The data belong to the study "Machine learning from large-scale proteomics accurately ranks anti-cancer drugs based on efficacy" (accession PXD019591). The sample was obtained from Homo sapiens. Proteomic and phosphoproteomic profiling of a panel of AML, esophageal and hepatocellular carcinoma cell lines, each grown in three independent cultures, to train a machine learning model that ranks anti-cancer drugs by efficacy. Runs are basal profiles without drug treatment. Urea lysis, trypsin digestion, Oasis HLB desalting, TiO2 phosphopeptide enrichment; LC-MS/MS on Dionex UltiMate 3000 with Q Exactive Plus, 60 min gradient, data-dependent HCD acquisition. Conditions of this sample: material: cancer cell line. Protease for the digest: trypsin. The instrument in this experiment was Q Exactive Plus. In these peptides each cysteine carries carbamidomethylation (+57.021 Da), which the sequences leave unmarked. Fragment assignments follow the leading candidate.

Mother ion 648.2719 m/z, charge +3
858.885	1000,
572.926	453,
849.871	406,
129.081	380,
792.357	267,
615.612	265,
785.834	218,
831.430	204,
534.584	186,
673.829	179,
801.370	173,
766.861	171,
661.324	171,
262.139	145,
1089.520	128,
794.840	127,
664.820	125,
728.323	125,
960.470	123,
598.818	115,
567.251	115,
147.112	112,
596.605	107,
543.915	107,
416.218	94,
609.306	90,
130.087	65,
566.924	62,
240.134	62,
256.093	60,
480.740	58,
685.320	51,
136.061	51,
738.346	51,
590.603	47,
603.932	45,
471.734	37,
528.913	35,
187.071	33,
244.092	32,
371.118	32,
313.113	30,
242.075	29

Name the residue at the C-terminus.
Lysine (K).

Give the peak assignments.
y1-NH3	130.087
y1	147.112
int. AD	187.071
b3	244.092
y2	262.139
b4-H3PO4	313.113
y7²⁺	416.218
y8-H2O²⁺	471.734
y8²⁺	480.740
y10²⁺	609.306
precursor-H3PO4³⁺	615.612
y5	661.324
y11-H2O²⁺	664.820
y11²⁺	673.829
y12²⁺	738.346
y13²⁺	766.861
y14-H3PO4²⁺	801.370
y7	831.430
y15-H3PO4²⁺	858.885
y8	960.470
y9	1089.520

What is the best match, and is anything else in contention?
GADS[Phospho]GEEKEEGINREDK
Confidence in the match: almost certain, 99%
Other candidates: none close

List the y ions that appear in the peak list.
y1, y2, y5, y7, y8, y9, y10, y11, y12 and y13.

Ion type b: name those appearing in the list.
b3.